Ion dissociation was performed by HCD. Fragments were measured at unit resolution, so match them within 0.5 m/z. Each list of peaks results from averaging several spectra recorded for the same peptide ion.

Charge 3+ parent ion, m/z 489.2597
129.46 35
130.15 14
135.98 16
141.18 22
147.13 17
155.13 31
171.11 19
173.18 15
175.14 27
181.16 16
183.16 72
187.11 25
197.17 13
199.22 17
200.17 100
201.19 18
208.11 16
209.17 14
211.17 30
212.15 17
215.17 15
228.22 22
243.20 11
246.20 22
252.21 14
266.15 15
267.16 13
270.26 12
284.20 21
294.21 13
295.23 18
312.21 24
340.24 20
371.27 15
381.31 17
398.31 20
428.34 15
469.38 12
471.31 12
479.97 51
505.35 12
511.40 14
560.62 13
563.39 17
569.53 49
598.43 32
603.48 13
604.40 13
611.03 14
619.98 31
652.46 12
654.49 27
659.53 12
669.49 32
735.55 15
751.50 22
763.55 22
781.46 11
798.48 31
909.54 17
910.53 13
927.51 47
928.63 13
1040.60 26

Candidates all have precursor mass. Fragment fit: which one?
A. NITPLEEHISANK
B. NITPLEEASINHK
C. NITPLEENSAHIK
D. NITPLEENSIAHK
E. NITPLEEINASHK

Answer B: NITPLEEASINHK. Matched b and y ions: 9 for A, 13 for B, 11 for C, 9 for D and 11 for E.

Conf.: 0.99
Matched peaks: 130.15 y1-NH3, 147.13 y1, 200.17 a2, 211.17 b2-NH3, 228.22 b2, 284.20 y2, 312.21 b3-NH3, 398.31 y3, 469.38 b9-H2O++, 511.40 y4, 569.53 y10++, 598.43 y5, 619.98 y11++, 669.49 y6, 781.46 y7-NH3, 798.48 y7, 909.54 y8-H2O, 910.53 y8-H2O 13C, 927.51 y8, 928.63 y8 13C, 1040.60 y9